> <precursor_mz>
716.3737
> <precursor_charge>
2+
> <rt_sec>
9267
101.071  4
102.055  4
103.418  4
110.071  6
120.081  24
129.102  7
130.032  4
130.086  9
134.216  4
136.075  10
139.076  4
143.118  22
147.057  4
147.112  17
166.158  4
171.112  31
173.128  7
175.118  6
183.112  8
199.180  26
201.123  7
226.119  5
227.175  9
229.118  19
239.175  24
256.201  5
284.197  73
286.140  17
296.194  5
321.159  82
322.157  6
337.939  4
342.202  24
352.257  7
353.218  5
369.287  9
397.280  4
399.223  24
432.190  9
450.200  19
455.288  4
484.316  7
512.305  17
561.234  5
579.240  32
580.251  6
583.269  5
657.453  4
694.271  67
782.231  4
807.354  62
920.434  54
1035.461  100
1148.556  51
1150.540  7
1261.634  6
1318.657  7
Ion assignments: 102.055 -> E immonium, 129.102 -> y1-H2O, 130.086 -> y1-NH3, 143.118 -> a2, 147.112 -> y1, 171.112 -> b2, 199.180 -> internal IL-CO, 201.123 -> internal LD-CO, 227.175 -> internal IL, 229.118 -> internal LD, 256.201 -> a3, 284.197 -> b3, 321.159 -> y2, 342.202 -> internal ILD, 369.287 -> a4, 397.280 -> b4, 399.223 -> internal GILD, 432.190 -> y3-H2O, 450.200 -> y3, 455.288 -> internal ILDL, 484.316 -> a5, 512.305 -> b5, 561.234 -> y4-H2O, 579.240 -> y4, 694.271 -> y5, 807.354 -> y6, 920.434 -> y7, 1035.461 -> y8, 1148.556 -> y9, 1261.634 -> y10, 1318.657 -> y11
Leading candidate: LGILDLLDEEC[+71.0371]K
Est. probability: 0.90
Not ruled out: -
Modifications: propionamide on C11
Chemical formula: C62H106N14O22S
Theoretical neutral mass: 1430.7327 Da
Precursor error: +0.1 ppm
Bonds covered: 11 of 11
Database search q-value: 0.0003
Precursor neutral mass: 1430.733 Da
Order not fixed by the main ion series: none

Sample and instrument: Sample from Mus musculus. Conditions of this sample: strain: Pkd1 flox/flox; Pax8rtTA; TetOCre; material: primary kidney cell culture; extract: anti-Anks3 immunoprecipitate, 75 kDa gel band. Protein digestion was performed with trypsin. Instrument | Q Exactive Plus.